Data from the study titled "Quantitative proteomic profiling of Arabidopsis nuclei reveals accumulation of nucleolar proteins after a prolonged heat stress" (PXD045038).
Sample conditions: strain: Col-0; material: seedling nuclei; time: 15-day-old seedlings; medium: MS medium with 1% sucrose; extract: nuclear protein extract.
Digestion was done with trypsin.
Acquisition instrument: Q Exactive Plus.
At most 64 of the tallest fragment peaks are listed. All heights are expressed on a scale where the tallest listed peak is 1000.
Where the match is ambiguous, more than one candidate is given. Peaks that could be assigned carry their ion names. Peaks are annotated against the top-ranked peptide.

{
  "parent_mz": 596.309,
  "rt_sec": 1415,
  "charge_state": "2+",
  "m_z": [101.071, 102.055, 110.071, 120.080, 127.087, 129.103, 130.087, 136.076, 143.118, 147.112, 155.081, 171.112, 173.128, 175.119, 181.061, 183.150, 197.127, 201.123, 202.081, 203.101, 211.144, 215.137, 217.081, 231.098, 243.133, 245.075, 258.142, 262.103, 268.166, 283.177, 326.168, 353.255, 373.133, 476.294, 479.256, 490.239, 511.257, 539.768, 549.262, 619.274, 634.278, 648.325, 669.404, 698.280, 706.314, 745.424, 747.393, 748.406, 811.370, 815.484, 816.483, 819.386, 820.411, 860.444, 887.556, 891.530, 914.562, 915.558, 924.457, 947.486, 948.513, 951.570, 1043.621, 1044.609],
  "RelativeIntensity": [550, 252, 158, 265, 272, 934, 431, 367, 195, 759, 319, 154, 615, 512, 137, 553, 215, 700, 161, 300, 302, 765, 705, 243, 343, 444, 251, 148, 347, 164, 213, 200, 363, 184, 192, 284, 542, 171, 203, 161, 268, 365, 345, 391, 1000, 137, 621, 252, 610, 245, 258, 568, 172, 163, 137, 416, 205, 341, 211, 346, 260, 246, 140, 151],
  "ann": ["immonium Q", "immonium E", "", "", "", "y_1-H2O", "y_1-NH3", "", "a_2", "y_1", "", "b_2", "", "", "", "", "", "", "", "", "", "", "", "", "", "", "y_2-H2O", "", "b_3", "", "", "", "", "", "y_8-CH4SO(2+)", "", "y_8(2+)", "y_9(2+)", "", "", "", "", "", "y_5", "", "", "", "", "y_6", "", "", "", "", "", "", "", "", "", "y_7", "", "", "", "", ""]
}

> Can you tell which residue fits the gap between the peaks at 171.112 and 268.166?
It works out to 97.054, which fits proline (P) (residue mass 97.053).

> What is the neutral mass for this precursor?
1190.603 Da, i.e. (m/z − 1.00728) × 2.

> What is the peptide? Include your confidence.
1. IGPLLM[Oxidation]QM[Oxidation]EK | secure, 99%

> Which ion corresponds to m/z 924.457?
Identity of m/z 924.457: y_7 - the last 7 residues (LLMQMEK), charge 1+.

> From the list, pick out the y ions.
y1, y5, y6, y7, y8 and y9.

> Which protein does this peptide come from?
Protein MET1, chloroplastic (MET1, Q94BS2), residues 160 to 169 (other genes whose proteins hold it: 1).